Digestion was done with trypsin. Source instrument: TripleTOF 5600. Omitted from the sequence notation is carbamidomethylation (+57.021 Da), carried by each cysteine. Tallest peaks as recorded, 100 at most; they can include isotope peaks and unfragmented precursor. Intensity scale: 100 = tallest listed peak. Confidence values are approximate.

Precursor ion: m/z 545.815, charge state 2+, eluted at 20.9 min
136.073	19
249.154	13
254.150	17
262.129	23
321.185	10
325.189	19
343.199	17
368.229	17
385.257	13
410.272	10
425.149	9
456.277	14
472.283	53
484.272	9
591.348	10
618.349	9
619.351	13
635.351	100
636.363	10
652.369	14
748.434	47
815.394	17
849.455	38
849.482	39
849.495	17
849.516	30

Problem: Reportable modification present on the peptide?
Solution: Nope.

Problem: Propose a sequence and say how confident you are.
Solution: AGITLYSPLR
Confidence in the match: 0.99

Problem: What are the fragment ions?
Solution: 385.26 = y3, 472.28 = y4, 635.35 = y5, 748.43 = y6, 849.48 = y7, 343.20 = b4, 456.28 = b5, 619.35 = b6, 368.23 = y3-NH3, 325.19 = b4-H2O, 591.35 = a6, 136.07 = immonium Y

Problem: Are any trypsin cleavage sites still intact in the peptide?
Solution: Count: 0.

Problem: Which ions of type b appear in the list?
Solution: b4, b5 and b6.

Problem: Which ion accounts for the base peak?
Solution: The peak at m/z 635.351 comes from y5, that is, the last 5 residues (YSPLR), charge 1+.

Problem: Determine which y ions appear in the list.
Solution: y3, y4, y5, y6 and y7.